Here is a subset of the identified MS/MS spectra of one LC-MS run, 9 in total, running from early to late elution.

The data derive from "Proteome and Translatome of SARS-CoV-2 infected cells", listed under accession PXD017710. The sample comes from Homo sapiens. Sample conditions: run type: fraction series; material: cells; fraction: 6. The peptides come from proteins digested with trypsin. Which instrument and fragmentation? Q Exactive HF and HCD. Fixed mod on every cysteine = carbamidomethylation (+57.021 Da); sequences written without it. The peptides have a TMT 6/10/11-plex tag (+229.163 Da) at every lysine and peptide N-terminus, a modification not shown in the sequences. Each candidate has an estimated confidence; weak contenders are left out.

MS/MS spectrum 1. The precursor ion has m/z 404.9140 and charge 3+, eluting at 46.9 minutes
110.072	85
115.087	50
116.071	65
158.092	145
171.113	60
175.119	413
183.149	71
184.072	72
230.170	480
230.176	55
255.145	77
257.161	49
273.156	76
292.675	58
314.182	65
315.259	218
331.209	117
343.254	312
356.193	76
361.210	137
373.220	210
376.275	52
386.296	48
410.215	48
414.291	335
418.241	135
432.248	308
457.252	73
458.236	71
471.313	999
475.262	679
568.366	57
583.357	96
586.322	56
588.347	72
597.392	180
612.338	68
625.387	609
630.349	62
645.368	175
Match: IAGPGLGSGVR [99%]
Molecular formula: C50[13C]4H94N15[15N]O15; Share of listed intensity explained: 75%; Protein's organism: Homo sapiens
Assignments: y1-NH3+ (158.09), int. GL (171.11), y1+ (175.12), cleaved tag (230.17), y2-NH3+ (257.16), y3-NH3+ (314.18), a1+ (315.26), y3+ (331.21), b1+ (343.25), a2+ (386.30), b2+ (414.29), y4+ (418.24), y5-H2O+ (457.25), y5-NH3+ (458.24), b3+ (471.31), y5+ (475.26), b4+ (568.37), y6+ (588.35), a5+ (597.39), b5+ (625.39), y7+ (645.37)

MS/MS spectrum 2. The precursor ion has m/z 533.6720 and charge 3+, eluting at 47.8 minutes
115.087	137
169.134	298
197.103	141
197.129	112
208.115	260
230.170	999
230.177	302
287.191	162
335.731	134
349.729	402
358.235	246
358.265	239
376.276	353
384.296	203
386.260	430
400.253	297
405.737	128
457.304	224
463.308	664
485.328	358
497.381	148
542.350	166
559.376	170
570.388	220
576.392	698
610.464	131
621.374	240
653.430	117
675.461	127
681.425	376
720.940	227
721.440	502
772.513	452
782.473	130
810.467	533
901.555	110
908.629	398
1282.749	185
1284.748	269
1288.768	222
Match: GVVGREPVLSK [99%]
Molecular formula: C66[13C]8H129N17[15N]2O19; Share of listed intensity explained: 57%; Protein's organism: Homo sapiens
Assignments: int. PV-CO (169.13), int. PV (197.13), cleaved tag (230.17), b1+ (287.19), b5++ (349.73), a2+ (358.27), y1+ (376.28), b2+ (386.26), b6-NH3++ (405.74), y2+ (463.31), b3+ (485.33), b4+ (542.35), y3+ (576.39), y4+ (675.46), b5-NH3+ (681.43), y5+ (772.51), b6-NH3+ (810.47), y6+ (901.56)

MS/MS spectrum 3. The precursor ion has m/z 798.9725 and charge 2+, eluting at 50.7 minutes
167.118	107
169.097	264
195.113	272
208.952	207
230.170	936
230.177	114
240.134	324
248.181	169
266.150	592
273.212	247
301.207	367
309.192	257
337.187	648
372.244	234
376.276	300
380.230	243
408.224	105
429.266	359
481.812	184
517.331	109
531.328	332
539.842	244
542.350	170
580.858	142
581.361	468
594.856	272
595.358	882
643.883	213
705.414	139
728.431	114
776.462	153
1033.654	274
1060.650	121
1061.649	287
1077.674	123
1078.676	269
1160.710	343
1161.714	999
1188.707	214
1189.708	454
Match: AQLYTTNTVK [90%]
Molecular formula: C66[13C]8H123N15[15N]2O21; Share of listed intensity explained: 21%; Protein's organism: Homo sapiens
Assignments: cleaved tag (230.17), a1+ (273.21), b1+ (301.21), y1+ (376.28), b2+ (429.27), b3+ (542.35), b4+ (705.41)

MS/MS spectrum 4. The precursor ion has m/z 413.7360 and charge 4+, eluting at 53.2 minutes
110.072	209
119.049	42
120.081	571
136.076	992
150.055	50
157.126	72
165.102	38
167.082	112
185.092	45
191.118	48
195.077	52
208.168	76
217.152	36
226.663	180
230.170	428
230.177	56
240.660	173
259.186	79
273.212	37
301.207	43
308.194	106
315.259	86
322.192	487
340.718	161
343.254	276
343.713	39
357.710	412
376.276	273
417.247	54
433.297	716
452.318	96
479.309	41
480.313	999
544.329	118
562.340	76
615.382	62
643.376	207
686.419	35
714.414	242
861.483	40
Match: LHYAFQTEGK [99%]
Molecular formula: C71[13C]8H120N16[15N]2O20; Share of listed intensity explained: 83%
Assignments: imm(H) (110.07), imm(F) (120.08), imm(Y) (136.08), y2++ (217.15), cleaved tag (230.17), b2++ (240.66), a1+ (315.26), b3++ (322.19), b1+ (343.25), b4++ (357.71), y1+ (376.28), y2+ (433.30), a2+ (452.32), b2+ (480.31), y3-H2O+ (544.33), y3+ (562.34), a3+ (615.38), b3+ (643.38), a4+ (686.42), b4+ (714.41), b5+ (861.48)

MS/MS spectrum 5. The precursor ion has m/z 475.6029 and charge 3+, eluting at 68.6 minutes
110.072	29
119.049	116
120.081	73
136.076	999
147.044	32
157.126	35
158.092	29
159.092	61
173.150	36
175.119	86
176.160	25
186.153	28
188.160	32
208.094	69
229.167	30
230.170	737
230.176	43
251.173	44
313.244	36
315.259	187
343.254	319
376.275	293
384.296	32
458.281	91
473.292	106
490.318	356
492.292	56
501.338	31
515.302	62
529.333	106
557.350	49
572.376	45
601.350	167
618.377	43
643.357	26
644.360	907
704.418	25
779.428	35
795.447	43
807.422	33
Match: IWDYQNK [99%]
Molecular formula: C61[13C]8H103N13[15N]2O17; Share of listed intensity explained: 79%; Protein's organism: Homo sapiens
Assignments: imm(Y) (136.08), imm(W) (159.09), cleaved tag (230.17), a1+ (315.26), b1+ (343.25), y1+ (376.28), y2-NH3+ (473.29), y2+ (490.32), a2+ (501.34), b2+ (529.33), y3-NH3+ (601.35), y3+ (618.38), b3+ (644.36), a4+ (779.43), b4+ (807.42)

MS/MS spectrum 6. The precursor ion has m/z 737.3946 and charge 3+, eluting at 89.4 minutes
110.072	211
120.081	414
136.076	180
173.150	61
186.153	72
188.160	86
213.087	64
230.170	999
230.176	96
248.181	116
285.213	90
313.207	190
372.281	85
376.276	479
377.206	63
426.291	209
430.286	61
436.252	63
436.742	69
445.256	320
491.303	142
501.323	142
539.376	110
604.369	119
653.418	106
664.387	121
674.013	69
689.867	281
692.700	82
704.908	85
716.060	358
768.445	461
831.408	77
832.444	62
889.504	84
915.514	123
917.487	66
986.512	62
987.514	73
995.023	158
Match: M(ox)LLNDFLNDQNRDK [90%]
Molecular formula: C89[13C]8H158N24[15N]2O30S; Share of listed intensity explained: 67%; Protein's organism: Homo sapiens
Assignments: imm(F) (120.08), cleaved tag (230.17), y1+ (376.28), b1+ (377.21), b2-CH4SO+ (426.29), y5-H2O++ (436.25), y5-NH3++ (436.74), y5++ (445.26), y2+ (491.30), b3-CH4SO+ (539.38), b4-CH4SO+ (653.42), y9++ (689.87), parent-CH4SO+++ (716.06), b5-CH4SO+ (768.45), b5+ (832.44), y5+ (889.50), b6-CH4SO+ (915.51), y13++ (917.49), y6-NH3+ (987.51)

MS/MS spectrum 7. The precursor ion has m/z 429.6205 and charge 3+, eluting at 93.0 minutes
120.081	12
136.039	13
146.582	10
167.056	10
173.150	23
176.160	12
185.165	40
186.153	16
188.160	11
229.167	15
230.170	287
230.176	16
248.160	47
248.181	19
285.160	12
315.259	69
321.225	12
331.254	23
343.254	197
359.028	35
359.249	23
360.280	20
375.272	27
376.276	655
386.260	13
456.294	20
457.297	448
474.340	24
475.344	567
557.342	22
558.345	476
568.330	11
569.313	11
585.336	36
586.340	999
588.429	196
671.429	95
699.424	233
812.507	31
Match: LNELLVK [99%]
Molecular formula: C54[13C]8H109N11[15N]2O15; Share of listed intensity explained: 90%; Protein's organism: Homo sapiens
Assignments: cleaved tag (230.17), a1+ (315.26), b1+ (343.25), y1-NH3+ (359.25), y1+ (376.28), b2+ (457.30), y2+ (475.34), a3+ (558.35), b3-H2O+ (568.33), b3-NH3+ (569.31), b3+ (586.34), y3+ (588.43), a4+ (671.43), b4+ (699.42), b5+ (812.51)

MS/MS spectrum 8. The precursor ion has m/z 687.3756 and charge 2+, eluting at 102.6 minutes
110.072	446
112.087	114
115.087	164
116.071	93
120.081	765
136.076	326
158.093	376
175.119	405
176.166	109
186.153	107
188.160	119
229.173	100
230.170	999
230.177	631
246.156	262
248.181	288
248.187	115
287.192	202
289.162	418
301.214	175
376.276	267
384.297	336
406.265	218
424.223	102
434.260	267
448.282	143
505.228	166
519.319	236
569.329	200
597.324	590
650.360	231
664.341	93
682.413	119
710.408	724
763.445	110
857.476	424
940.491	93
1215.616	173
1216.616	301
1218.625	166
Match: GFYLFVEGGR [99%]
Molecular formula: C63[13C]4H97N14[15N]O16; Share of listed intensity explained: 58%; Protein's organism: Homo sapiens
Assignments: imm(R-NH3) (112.09), imm(F) (120.08), imm(Y) (136.08), y1-NH3+ (158.09), y1+ (175.12), cleaved tag (230.17), b1+ (287.19), y3+ (289.16), a2+ (406.27), int. FYL (424.22), b2+ (434.26), a3+ (569.33), b3+ (597.32), y6+ (664.34), a4+ (682.41), b4+ (710.41), b5+ (857.48), y8+ (940.49)

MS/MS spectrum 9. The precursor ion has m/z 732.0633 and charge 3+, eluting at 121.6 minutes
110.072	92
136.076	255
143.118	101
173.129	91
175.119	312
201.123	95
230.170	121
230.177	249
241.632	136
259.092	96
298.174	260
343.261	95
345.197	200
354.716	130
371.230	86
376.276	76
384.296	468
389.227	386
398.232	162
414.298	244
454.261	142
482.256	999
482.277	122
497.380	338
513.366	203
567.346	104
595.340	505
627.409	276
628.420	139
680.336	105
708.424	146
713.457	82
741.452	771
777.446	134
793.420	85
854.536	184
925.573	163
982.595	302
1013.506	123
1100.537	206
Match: DHLLSVSLSGYINYLDR [99%]
Molecular formula: C96[13C]4H157N24[15N]O30; Share of listed intensity explained: 56%; Protein's organism: Homo sapiens
Assignments: imm(H) (110.07), imm(Y) (136.08), int. LS-CO (173.13), y1+ (175.12), int. LS (201.12), cleaved tag (230.17), b2++ (241.63), b3++ (298.17), b1+ (345.20), b4++ (354.72), b5-H2O++ (389.23), b5++ (398.23), a2+ (454.26), b2+ (482.26), b7-H2O++ (482.28), a3+ (567.35), b3+ (595.34), y5+ (680.34), b4+ (708.42), b5-H2O+ (777.45), y6+ (793.42), y8+ (1013.51), y9+ (1100.54)